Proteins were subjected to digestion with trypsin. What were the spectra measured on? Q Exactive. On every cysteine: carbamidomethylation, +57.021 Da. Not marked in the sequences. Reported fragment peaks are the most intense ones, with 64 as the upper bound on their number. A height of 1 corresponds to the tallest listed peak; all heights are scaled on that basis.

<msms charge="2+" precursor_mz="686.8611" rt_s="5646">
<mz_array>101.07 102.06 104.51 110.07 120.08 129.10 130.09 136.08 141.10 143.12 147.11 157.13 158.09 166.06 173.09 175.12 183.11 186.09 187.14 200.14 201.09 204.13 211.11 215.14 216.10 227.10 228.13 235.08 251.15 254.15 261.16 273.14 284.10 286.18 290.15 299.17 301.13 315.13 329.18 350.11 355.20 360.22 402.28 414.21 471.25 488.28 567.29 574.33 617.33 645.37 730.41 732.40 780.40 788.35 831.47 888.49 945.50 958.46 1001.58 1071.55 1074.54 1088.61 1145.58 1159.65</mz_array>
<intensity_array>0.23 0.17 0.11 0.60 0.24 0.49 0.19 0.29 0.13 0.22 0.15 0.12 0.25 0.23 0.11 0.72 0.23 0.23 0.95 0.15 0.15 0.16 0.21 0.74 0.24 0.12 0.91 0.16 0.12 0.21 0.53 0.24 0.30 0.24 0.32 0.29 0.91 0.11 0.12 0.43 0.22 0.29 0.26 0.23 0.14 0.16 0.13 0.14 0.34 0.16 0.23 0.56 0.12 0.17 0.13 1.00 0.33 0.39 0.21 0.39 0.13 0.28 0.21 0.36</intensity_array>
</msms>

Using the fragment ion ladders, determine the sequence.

The neutral mass is 1371.708 Da for the 2+ precursor at m/z 686.8611.

y series, C-terminal end first, starting from the mass of water plus a proton (19.018):
y1 147.11: +128.09 = K
y2 204.13: +57.02 = G
y3 261.16: +57.03 = G
y4 360.22: +99.06 = V
y5 488.28: +128.06 = Q
y6 617.33: +129.05 = E
y7 730.41: +113.08 = L/I
y9 945.50: +215.09 = tentatively N + T, or Q + S, order unknown
y10 1074.54: +129.04 = E
y11 1145.58: +71.04 = A
From the last y ion up to MH+: 227.13 = tentatively A + R, or L/I + N, or Q + V, order unknown

From a start of one proton (1.007), the b ions read from the N-terminal end:
b2 228.13: +227.12 = tentatively A + R, or L/I + N, or Q + V, order unknown
b3 299.17: +71.04 = A

That gives (227.12 Da)AE(215.09 Da)LEQVGGK; these steps do not settle the rest. L = Leu or Ile.

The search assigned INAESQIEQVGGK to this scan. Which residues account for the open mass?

227.12 = IN (calculated 227.127)
215.09 = SQ (calculated 215.091)
Total: 1371.699 Da calculated, 1371.708 Da from the precursor.

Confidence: fairly high, 90%
Annotation:
101.07  imm Q
102.06  imm E
129.10  y1-H2O
130.09  y1-NH3
147.11  y1
200.14  a2
204.13  y2
211.11  b2-NH3
228.13  b2
261.16  y3
299.17  b3
315.13  NAE internal
329.18  SQI internal
360.22  y4
471.25  y5-NH3
488.28  y5
617.33  y6
730.41  y7
945.50  y9
1074.54  y10
1145.58  y11
Likely interfering peptide: YHLGLATPNDDR (2+), giving y1 175.12, y2 290.15, b2 301.13, b3 414.21, y7 788.35, y9 958.46, y10 1071.55